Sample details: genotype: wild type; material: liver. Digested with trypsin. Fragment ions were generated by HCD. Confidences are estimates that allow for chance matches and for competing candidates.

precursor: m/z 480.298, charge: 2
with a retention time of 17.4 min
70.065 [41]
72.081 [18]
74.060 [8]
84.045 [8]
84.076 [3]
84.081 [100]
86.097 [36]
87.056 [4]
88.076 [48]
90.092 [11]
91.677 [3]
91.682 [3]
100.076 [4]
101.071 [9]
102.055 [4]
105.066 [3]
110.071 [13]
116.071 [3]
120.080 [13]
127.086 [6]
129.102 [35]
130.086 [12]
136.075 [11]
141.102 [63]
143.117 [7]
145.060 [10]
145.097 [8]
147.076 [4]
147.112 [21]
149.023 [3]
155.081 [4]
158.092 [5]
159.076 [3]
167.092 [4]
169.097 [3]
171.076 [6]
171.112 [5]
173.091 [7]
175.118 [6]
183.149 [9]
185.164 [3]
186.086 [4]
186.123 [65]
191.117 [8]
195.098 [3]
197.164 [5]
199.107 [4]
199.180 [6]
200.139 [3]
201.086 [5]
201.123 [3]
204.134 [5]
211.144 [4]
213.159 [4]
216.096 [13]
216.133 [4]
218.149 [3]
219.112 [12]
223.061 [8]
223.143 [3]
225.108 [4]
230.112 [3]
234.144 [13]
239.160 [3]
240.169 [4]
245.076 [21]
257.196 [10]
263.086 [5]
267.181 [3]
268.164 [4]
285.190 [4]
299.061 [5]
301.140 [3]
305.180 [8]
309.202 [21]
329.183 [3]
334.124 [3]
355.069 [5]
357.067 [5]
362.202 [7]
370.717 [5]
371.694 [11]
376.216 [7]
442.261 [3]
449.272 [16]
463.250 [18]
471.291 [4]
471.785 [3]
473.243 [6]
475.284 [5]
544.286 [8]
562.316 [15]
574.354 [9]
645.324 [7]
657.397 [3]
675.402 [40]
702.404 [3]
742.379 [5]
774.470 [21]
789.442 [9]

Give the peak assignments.
147.112 -> y1+ | 234.144 -> y2+ | 305.180 -> y3+ | 362.202 -> y4+ | 463.250 -> y5+ | 562.316 -> y6+ | 675.402 -> y7+ | 774.470 -> y8+ | 186.123 -> b1+ | 285.190 -> b2+ | 129.102 -> y1-H2O+ | 130.086 -> y1-NH3+ | 216.133 -> y2-H2O+ | 173.091 -> y4-NH3++ | 657.397 -> y7-H2O+ | 267.181 -> b2-H2O+ | 268.164 -> b2-NH3+ | 240.169 -> b4-H2O++ | 257.196 -> a2+ | 471.291 -> parent-H2O++ | 471.785 -> parent-NH3++ | 216.096 -> internal GAS | 230.112 -> internal TGA | 329.183 -> internal VTGA | 72.081 -> V immonium | 74.060 -> T immonium | 84.081 -> K-NH3 immonium | 86.097 -> L/I immonium

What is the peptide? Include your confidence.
{"(cam)-KVIVTGASK": "85%"}